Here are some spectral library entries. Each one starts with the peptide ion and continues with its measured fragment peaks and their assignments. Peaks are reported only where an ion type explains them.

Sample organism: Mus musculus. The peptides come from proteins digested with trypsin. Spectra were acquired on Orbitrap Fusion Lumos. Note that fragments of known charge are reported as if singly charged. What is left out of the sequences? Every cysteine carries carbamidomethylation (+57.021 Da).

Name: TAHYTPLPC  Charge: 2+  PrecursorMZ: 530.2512
110.071 21 "imm H"
136.076 24 "imm Y"
179.049 26 "y1"
276.102 100 "y2"
310.152 20 "b3"
574.263 18 "b5"
784.403 10 "b7"
How sure: almost certain, 98%